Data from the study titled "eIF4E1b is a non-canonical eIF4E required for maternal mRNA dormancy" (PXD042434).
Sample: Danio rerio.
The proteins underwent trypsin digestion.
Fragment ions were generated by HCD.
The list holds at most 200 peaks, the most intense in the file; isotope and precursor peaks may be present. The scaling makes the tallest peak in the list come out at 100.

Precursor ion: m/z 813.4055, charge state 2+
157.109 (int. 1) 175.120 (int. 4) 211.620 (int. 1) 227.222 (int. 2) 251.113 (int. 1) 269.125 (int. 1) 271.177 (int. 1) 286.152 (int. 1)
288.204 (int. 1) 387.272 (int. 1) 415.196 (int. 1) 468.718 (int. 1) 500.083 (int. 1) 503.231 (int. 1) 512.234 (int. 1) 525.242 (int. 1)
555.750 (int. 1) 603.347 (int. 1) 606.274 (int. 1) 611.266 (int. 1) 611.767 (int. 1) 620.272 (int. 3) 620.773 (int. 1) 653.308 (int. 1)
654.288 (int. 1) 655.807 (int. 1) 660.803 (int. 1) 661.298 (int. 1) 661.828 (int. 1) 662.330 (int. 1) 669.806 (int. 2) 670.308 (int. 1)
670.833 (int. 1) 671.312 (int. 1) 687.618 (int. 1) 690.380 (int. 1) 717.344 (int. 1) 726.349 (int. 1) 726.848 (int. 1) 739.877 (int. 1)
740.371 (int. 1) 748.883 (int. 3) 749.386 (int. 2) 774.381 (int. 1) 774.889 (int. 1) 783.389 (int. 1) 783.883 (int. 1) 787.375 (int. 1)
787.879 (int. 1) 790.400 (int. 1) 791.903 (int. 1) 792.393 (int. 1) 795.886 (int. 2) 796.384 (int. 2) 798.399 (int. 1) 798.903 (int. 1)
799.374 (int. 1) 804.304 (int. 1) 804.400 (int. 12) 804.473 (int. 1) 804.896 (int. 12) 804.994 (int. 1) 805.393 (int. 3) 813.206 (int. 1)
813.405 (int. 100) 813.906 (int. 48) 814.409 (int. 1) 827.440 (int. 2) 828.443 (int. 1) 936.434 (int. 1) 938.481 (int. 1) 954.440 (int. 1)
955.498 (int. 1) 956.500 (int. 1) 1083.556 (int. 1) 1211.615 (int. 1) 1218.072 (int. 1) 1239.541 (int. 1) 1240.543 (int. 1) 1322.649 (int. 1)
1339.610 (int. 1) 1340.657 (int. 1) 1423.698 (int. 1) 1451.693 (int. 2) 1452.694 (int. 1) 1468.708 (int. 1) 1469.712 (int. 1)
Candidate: EREQQQHSSEVLR [near certain, 99%]
Mods: none
Theoretical neutral mass: 1624.7917 Da
Precursor mass error: +2.9 ppm
Matched intensity: 92%
From protein: Eukaryotic translation initiation factor 4 gamma 1-like isoform X1 (eif4g1b, A0AC58HE06)
Protein positions: 1275-1287
Protein's organism: Danio rerio
Peak annotations: 157.109 is y1-H2O | 175.120 is y1 | 269.125 is b2-NH3 | 271.177 is y2-NH3 | 286.152 is b2 | 288.204 is y2 | 387.272 is y3 | 415.196 is b3 | 468.718 is b7++ | 503.231 is b8-H2O++ | 512.234 is b8++ | 525.242 is b4-H2O | 555.750 is b9++ | 603.347 is y5 | 611.266 is b10-H2O++ | 611.767 is b10-H2O++ 13C | 620.272 is b10++ | 620.773 is b10++ 13C | 653.308 is b5-H2O | 654.288 is b5-NH3 | 660.803 is b11-H2O++ | 661.828 is y11-H2O++ | 662.330 is y11-H2O++ 13C | 669.806 is b11++ | 670.308 is b11++ 13C | 670.833 is y11++ | 690.380 is y6 | 717.344 is b12-H2O++ | 726.349 is b12++ | 726.848 is b12++ 13C | 739.877 is y12-H2O++ | 740.371 is y12-NH3++ | 748.883 is y12++ | 749.386 is y12++ 13C | 799.374 is b6 | 804.400 is parent-H2O++ | 804.896 is parent-H2O++ 13C | 805.393 is parent-H2O++ 13C2 | 813.405 is parent++ | 813.906 is parent++ 13C | 814.409 is parent++ 13C2 | 827.440 is y7 | 828.443 is y7 13C | 936.434 is b7 | 955.498 is y8 | 956.500 is y8 13C | 1083.556 is y9 | 1211.615 is y10 | 1239.541 is b10 | 1240.543 is b10 13C | 1322.649 is y11-H2O | 1340.657 is y11 | 1423.698 is a12 | 1451.693 is b12 | 1452.694 is b12 13C